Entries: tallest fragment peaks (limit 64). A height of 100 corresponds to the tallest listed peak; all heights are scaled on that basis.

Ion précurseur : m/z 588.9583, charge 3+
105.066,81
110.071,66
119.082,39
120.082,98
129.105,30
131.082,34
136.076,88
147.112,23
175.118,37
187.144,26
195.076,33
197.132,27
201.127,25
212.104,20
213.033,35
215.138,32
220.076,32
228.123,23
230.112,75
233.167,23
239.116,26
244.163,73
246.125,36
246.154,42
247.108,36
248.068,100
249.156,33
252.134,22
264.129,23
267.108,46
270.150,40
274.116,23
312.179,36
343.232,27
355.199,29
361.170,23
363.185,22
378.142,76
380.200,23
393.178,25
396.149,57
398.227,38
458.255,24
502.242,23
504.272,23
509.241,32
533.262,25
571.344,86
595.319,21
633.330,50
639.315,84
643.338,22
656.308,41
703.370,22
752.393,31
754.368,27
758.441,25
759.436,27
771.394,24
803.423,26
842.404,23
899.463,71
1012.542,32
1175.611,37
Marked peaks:
Imm-H: 110.071
Imm-F: 120.082
Imm-Y: 136.076
y(1): 147.112
a(2): 220.076
y(2): 244.163
b(2): 248.068
y(3)-H2O: 355.199
internal-HEE-H2O: 378.142
internal-TQY: 393.178
internal-HEE: 396.149
y(4): 502.242
y(5): 639.315
y(10)-H2O 2+: 643.338
y(6): 752.393
y(7): 899.463
y(8): 1012.542
y(9): 1175.611
Shortlist:
1. SC(+57.02)ITQYIFIHEEPK, 99%
PTMs: carbamidomethylation on C2
Precursor mass error: -1.2 ppm
Intensity explained: 39%
Cleavages seen: 9 of 13
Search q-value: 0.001

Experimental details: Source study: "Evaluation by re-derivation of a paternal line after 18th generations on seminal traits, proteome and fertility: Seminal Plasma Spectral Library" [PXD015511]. Sample: Oryctolagus cuniculus. The study asks whether 18 generations of selection for daily weight gain in a paternal rabbit line changed semen traits, the seminal plasma and sperm proteome, and fertility, by comparing two groups re-derived from vitrified embryos. These runs form a spectral library: a pool of seminal plasma from both groups, split into gel slices and run in data-dependent mode to support later SWATH quantification. The sample: strain: paternal line R; material: seminal plasma; extract: 1D SDS-PAGE gel slices, in-gel trypsin digest. Protease used: trypsin. The instrument was TripleTOF 5600.